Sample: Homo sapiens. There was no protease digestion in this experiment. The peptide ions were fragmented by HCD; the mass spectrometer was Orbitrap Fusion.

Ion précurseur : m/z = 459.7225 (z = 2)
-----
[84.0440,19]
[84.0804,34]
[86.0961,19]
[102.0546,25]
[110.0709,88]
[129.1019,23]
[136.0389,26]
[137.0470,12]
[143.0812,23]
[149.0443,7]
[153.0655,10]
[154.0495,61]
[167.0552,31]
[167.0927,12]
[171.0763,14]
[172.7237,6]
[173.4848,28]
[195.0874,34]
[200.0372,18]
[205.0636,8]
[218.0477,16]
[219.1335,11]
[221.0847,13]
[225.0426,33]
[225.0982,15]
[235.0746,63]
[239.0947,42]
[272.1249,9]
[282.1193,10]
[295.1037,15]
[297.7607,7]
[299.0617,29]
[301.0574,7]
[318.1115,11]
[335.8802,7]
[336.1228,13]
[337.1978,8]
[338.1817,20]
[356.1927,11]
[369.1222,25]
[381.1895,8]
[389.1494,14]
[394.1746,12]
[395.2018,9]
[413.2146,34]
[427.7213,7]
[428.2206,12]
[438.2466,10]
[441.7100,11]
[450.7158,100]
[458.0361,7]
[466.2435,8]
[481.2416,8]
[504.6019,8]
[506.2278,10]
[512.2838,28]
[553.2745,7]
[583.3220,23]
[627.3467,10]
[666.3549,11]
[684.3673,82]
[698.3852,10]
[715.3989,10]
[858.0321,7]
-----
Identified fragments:
* 219.1335 = y_2 +SI
* 356.1927 = y_3 +H
* 413.2146 = y_4 +G
* 512.2838 = y_5 +V
* 583.3220 = y_6 +A
* 684.3673 = y_7 +T
* 235.0746 = b_2 +SM[Oxidation]
* 336.1228 = b_3 +T
* 506.2278 = b_5 +AV
* 394.1746 = b_8 2+ +GHS
* 338.1817 = y_3-H2O
* 395.2018 = y_4-H2O
* 666.3549 = y_7-H2O
* 171.0763 = b_2-CH4SO
* 272.1249 = b_3-CH4SO
* 318.1115 = b_3-H2O
* 389.1494 = b_4-H2O
* 427.7213 = p-CH4SO 2+
* 450.7158 = p-H2O 2+
* 167.0927 = int GH-CO
* 195.0874 = int GH
* 225.0982 = int HS
* 282.1193 = int GHS
* 381.1895 = int VGHS
* 86.0961 = Imm-L/I
* 110.0709 = Imm-H
Top hit: SM[Oxidation]TAVGHSI
How sure: 99%
Modified residues: oxidation on M2
Matched intensity: 51%
Bonds covered: 7 of 8
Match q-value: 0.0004
Taxon: Homo sapiens